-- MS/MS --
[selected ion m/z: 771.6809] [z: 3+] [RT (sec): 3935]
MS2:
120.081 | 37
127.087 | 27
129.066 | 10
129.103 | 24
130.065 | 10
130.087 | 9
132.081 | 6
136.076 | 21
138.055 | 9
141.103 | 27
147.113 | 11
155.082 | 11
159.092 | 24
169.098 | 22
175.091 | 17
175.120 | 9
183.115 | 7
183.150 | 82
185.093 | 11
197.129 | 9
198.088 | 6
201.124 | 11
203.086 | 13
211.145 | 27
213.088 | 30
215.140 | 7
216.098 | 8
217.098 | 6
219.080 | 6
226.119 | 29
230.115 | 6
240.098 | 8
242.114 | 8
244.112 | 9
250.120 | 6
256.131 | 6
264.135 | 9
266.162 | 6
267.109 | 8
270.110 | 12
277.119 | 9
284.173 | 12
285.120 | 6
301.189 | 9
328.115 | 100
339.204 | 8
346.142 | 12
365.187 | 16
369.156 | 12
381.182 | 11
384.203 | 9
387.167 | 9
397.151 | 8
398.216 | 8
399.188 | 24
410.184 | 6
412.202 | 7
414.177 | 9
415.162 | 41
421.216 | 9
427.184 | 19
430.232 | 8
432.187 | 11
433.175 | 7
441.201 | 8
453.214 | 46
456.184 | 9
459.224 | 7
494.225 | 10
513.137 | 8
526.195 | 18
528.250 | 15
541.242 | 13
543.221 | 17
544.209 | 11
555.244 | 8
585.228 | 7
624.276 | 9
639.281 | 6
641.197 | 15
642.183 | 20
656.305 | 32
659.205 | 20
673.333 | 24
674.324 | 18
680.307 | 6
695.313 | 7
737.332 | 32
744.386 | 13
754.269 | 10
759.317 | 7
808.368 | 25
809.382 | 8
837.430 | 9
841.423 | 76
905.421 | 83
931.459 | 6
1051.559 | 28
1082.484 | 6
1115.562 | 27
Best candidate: QSS[Phospho]FEIPDDVPLPAGWEM[Oxidation]AK (confidence 70%) / QS[Phospho]SFEIPDDVPLPAGWEM[Oxidation]AK (confidence 25%)
Species: Homo sapiens
Neutral mass: 2312.021 Da
Explained peaks (top candidate): 120.081: immonium F; 129.103: y1-H2O; 130.087: y1-NH3; 147.113: y1; 159.092: immonium W; 198.088: b2-H2O; 201.124: y2-NH3; 216.098: b2; 226.119: internal-PAG; 285.120: b3-H3PO4; 301.189: y3-CH4SO; 328.115: internal-PDD; 339.204: internal-LPAG; 365.187: y3; 412.202: internal-PAGW; 421.216: y8-CH4SO²⁺; 427.184: internal-PDDV; 430.232: y4-CH4SO; 432.187: b4-H3PO4; 441.201: internal-IPDD; 453.214: y8²⁺; 494.225: y4; 513.137: b4-NH3; 541.242: internal-PAGWE; 641.197: b5-H2O; 642.183: b5-NH3; 659.205: b5; 673.333: y6-CH4SO; 674.324: b6-H3PO4; 680.307: y5; 737.332: y6; 808.368: y7; 841.423: y8-CH4SO; 905.421: y8; 1051.559: y10-CH4SO; 1115.562: y10

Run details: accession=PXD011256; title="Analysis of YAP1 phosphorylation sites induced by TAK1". The sample comes from Homo sapiens. Sample details: strain: HEK293T; material: cells; genotype: Flag-YAP with HA-TAK1 overexpression; extract: anti-Flag immunoprecipitate (YAP). Digestion of the proteins employed trypsin. Instrument used: LTQ Orbitrap Elite. Fragmentation used: HCD.